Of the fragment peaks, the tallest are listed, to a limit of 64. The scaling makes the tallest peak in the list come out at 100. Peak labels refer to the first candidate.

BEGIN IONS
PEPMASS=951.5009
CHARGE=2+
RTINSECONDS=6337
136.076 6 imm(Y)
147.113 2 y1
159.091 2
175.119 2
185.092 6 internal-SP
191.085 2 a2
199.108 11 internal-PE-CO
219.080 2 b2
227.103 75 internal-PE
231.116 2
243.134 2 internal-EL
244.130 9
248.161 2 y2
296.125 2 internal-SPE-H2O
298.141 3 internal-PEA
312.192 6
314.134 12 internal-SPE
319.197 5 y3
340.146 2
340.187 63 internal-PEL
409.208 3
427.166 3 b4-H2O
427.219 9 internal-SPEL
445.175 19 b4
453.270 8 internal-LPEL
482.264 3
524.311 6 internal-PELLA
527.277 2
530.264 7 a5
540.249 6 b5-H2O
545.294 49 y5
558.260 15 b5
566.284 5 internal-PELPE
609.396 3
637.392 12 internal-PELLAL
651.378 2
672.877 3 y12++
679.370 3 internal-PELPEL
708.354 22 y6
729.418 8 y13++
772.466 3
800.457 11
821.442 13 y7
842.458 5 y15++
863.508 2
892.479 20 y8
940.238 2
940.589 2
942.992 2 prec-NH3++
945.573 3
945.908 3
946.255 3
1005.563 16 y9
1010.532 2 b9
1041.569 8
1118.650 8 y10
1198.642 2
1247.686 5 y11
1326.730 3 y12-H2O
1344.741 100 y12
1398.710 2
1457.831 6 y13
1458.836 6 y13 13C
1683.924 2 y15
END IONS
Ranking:
1. MSPELPELLALYPEATK, probability 0.99
Modifications: none
Molecular formula: C87H140N18O27S
Matched intensity: 88%
Stretches of unproven order: M1-S2, P3-E4, P13-E14

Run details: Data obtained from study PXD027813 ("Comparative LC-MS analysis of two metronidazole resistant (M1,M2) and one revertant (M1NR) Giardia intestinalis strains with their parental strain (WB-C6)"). The biological source of the sample is Giardia lamblia ATCC 50803. Experimental condition: material: trophozoite cells; medium: TYI-S-33; strain: WB-C6; genotype: parental, metronidazole sensitive. enzyme=trypsin. MS2 spectra: HCD, acquired on Q Exactive Plus.